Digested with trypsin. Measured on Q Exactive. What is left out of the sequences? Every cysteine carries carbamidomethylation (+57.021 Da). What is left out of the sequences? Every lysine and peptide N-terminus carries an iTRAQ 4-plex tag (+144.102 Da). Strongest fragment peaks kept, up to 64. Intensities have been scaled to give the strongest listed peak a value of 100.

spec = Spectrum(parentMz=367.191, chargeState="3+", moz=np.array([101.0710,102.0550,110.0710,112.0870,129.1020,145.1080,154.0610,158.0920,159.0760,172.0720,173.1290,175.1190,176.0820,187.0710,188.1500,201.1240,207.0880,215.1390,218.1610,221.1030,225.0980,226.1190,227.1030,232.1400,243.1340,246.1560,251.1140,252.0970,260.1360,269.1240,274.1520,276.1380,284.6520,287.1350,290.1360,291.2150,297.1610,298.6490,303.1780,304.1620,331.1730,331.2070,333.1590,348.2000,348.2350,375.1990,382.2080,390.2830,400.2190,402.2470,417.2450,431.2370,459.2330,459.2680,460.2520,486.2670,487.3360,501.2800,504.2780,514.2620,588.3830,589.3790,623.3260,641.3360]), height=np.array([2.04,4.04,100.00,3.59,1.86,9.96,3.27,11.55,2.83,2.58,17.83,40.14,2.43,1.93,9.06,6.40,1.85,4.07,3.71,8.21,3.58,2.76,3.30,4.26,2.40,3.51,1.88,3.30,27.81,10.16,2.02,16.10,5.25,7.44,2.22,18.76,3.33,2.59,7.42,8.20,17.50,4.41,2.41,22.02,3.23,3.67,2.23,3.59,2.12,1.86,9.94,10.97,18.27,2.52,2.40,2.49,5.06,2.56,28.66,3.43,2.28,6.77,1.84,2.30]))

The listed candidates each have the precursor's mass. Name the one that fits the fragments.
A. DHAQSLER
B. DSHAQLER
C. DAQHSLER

DAQHSLER, labeled C.

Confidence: near certain
Annotated peaks: {"101.0710": "imm(Q)", "102.0550": "imm(E)", "110.0710": "imm(H)", "112.0870": "imm(R-NH3)", "145.1080": "tag ion", "158.0920": "y1-NH3", "173.1290": "int. SL-CO", "175.1190": "y1", "201.1240": "int. SL", "207.0880": "int. HS-H2O", "215.1390": "int. LE-CO", "225.0980": "int. HS", "232.1400": "a1", "243.1340": "int. LE", "260.1360": "b1", "287.1350": "y2-NH3", "290.1360": "b4-NH3++", "298.6490": "b4++", "303.1780": "a2", "304.1620": "y2", "331.1730": "b2", "333.1590": "b5-H2O++", "400.2190": "y3-NH3", "417.2450": "y3", "431.2370": "a3", "459.2330": "b3", "486.2670": "y4-H2O", "504.2780": "y4", "623.3260": "y5-H2O", "641.3360": "y5"}